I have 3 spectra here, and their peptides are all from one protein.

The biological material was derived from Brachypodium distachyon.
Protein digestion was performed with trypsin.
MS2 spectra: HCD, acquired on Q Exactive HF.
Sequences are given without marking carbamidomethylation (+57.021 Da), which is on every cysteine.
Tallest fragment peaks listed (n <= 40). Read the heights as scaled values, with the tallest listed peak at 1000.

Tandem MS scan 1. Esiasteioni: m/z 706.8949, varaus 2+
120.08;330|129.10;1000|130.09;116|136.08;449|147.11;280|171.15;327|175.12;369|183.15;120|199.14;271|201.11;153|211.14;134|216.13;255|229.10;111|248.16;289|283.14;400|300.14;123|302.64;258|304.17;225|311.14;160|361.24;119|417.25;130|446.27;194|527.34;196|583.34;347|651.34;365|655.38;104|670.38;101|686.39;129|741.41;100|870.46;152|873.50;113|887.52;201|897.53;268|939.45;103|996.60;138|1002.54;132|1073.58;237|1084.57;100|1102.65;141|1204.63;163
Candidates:
1. YFSKDAVQIITK (prob. 0.99)
What each peak is:
120.08 imm F
129.10 y1-18
130.09 y1-17
136.08 imm Y
147.11 y1
248.16 y2
283.14 a2
311.14 b2
361.24 y3
887.52 y8
939.45 b8
1102.65 y10

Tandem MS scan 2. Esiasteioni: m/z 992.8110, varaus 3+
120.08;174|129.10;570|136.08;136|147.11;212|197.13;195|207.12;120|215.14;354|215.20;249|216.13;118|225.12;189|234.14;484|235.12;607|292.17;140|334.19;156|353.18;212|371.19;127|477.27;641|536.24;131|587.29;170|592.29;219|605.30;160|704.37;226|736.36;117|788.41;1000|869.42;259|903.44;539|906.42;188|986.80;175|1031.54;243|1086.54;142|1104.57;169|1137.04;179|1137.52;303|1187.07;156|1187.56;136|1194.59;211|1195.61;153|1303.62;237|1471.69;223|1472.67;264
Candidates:
1. EIQPHVSDVVSADEFEYKDPVDGSVSK (prob. 0.99)
What each peak is:
120.08 imm F
129.10 y1-18
136.08 imm Y
147.11 y1
197.13 internal PV
207.12 internal PH-28
215.14 a2
216.13 y2-18
225.12 b2-18
234.14 y2
235.12 internal PH
292.17 internal YK
334.19 internal PHV
353.18 b3-18
371.19 b3
477.27 y5
536.24 internal PHVSD
587.29 b5-18
592.29 y6
605.30 b5
704.37 b6
788.41 y8
869.42 y24^3
903.44 y9
906.42 b8
986.80 precursor-18^3
1031.54 y10
1104.57 b10
1194.59 y11
1303.62 y24^2

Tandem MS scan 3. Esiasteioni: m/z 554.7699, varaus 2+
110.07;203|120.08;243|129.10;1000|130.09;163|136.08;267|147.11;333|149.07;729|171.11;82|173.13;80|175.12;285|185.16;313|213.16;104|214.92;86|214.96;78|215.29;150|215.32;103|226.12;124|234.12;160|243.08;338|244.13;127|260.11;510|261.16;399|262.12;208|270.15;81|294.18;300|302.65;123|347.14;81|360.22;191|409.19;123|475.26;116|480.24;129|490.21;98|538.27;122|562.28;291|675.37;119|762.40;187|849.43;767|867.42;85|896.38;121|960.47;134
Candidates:
1. MQSSLSDVNK (prob. 0.99)
What each peak is:
129.10 y1-18
130.09 y1-17
147.11 y1
243.08 b2-17
244.13 y2-17
260.11 b2
261.16 y2
347.14 b3
360.22 y3
475.26 y4
480.24 y9-18^2
562.28 y5
675.37 y6
762.40 y7
849.43 y8
960.47 y9-17

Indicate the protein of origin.
phosphoglucomutase (alpha-D-glucose-1,6-bisphosphate-dependent) (LOC100841901, A0A0Q3JNU4).

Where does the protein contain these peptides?
YFSKDAVQIITK (131-142), MQSSLSDVNK (533-542), EIQPHVSDVVSADEFEYKDPVDGSVSK (546-572).

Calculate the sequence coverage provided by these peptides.
Sequence coverage: 49/648 residues, 8%.